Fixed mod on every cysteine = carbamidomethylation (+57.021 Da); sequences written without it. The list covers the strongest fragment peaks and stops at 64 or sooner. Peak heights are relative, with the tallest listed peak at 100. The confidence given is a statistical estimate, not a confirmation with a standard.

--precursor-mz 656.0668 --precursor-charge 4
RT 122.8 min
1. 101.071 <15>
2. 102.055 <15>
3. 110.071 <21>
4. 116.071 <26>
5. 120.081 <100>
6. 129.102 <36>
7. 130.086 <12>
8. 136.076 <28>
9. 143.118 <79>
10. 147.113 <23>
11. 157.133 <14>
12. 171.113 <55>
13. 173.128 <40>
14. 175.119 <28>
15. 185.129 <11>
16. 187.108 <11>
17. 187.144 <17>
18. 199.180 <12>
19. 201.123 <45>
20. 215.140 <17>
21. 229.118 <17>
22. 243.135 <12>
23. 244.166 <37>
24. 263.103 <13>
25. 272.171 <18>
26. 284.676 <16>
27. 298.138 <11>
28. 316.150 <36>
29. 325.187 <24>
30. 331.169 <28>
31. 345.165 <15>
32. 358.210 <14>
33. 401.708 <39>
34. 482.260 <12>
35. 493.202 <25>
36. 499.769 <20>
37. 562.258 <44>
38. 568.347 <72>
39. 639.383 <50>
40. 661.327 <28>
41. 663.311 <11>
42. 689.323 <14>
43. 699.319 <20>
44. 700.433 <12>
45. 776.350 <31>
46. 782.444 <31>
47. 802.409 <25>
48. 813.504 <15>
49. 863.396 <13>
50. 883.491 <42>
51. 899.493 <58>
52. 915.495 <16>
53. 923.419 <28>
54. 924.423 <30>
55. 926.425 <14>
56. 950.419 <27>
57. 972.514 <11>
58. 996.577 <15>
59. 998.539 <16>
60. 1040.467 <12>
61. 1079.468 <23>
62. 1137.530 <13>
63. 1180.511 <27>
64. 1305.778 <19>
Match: LSDLLEVDKDEALTESDEHFSTK (0.90)
Modifications: none
Calculated monoisotopic mass: 2620.2392 Da
Mass error: -0.4 ppm
Share of listed intensity explained: 29%
Bonds covered: 9 of 22
Species: Homo sapiens
Observed mass: 2620.238 Da
Residues whose order the peaks leave open: L1-S2, E6-L13, D17-H19, F20-T22
Assigned peaks:
mz,ion
147.113,y(1)
482.260,y(4)
863.396,y(7)
950.419,y(8)
1079.468,y(9)
1180.511,y(10)
1040.467,y(18)++
201.123,b(2)
316.150,b(3)
129.102,y(1)-H2O
130.086,y(1)-NH3
116.071,y(2)-NH3++
298.138,b(3)-H2O
173.128,a(2)
102.055,imm(E)
110.071,imm(H)
120.081,imm(F)
Another precursor seems to contribute: VAPEEHPILLTEAPLNPK/3 at m/z 656.70, with b(2) 171.113, y(2) 244.166, y(3) 358.210, y(5) 568.347, y(6) 639.383, b(6) 663.311, y(12) 1305.778

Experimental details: Organism(s): Homo sapiens. The sample: material: brain tissue; clinical group: idiopathic Parkinson's disease. Protein cleavage by trypsin. Precursors were fragmented using HCD; instrument: Q Exactive HF.